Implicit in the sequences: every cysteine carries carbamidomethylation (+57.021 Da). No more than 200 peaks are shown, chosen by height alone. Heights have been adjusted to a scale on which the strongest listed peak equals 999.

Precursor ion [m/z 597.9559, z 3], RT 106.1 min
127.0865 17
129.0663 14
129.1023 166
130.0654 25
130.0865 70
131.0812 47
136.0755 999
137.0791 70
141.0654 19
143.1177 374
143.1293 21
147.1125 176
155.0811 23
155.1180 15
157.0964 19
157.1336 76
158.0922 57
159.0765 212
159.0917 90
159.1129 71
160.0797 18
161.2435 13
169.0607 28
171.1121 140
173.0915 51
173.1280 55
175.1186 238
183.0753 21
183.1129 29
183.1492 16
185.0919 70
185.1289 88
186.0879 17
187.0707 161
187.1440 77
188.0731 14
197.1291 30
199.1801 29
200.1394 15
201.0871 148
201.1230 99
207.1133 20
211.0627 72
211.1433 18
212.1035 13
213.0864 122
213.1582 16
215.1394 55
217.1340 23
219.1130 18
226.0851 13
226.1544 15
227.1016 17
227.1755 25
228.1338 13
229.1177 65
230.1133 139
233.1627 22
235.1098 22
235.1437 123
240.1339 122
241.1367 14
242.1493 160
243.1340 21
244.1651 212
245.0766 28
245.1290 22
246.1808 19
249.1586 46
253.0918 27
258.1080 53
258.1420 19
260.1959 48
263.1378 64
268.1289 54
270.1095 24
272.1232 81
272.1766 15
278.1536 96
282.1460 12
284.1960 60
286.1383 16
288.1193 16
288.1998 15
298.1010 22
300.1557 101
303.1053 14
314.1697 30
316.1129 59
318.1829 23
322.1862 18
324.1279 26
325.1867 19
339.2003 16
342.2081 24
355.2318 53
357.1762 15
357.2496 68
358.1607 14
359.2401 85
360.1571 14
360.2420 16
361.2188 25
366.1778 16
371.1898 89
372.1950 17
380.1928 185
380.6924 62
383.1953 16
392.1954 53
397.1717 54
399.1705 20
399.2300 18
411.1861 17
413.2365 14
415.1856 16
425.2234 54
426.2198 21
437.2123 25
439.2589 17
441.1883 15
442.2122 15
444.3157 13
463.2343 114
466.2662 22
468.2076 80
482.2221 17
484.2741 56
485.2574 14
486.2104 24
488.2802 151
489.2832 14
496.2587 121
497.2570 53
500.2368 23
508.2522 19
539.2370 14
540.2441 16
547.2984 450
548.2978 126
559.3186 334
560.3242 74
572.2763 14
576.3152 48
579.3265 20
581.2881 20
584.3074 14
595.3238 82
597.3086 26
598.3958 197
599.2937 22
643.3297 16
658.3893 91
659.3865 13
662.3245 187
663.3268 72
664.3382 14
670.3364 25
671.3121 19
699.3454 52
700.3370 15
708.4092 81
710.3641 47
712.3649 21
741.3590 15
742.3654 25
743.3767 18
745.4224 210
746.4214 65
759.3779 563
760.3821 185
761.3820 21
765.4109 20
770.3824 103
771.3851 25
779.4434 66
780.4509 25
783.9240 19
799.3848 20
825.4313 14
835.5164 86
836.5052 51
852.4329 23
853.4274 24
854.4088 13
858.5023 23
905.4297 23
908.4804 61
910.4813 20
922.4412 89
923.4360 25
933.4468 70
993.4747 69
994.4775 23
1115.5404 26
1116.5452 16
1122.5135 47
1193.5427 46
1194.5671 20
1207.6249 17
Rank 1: GIEDALAEAYPDWSVR (confidence 0.99)
Mods: none
Chemical formula: C80H118N20O27
Theoretical neutral mass: 1790.8475 Da
Error: -0.9 ppm
Share of listed intensity explained: 48%
Neutral mass: 1790.846 Da
Identified fragments: 136.08 = Y immonium, 759.38 = y6, 547.30 = y4, 143.12 = a2, 175.12 = y1, 159.08 = int. DA-CO, 662.32 = y5, 760.38 = y6 M+1, 380.19 = y6++, 187.07 = int. DA, 201.09 = int. AE, 171.11 = b2, 548.30 = y4 M+1, 213.09 = int. PD, 300.16 = b3, 159.09 = W immonium, 922.44 = y7, 371.19 = y6-H2O++, 185.13 = int. AL, 272.12 = int. AEA, 468.21 = b5-H2O, 157.13 = int. AL-CO, 663.33 = y5 M+1, 137.08 = Y immonium M+1, 185.09 = int. PD-CO, 993.47 = y8, 380.69 = y6++ M+1, 316.11 = int. EDA, 158.09 = y1-NH3, 215.14 = int. IE-CO, 397.17 = b4-H2O, 173.09 = int. AE-CO, 1122.51 = y9, 1193.54 = y10, 314.17 = int. LAE, 245.08 = int. ED, 670.34 = b7, 361.22 = y3, 771.39 = a8, 994.48 = y8 M+1, 298.10 = int. EDA-H2O, 183.08 = int. AE-H2O, 761.38 = y6 M+2, 243.13 = int. IE, 581.29 = b6-H2O, 799.38 = b8, 160.08 = int. DA-CO M+1, 415.19 = b4, 741.36 = y6-H2O, 358.16 = int. IED, 188.07 = int. DA M+1, 282.15 = b3-H2O

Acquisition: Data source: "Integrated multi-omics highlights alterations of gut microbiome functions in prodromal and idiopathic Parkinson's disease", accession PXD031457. Protease for the digest: trypsin. Measurements were performed with Q Exactive HF as the instrument.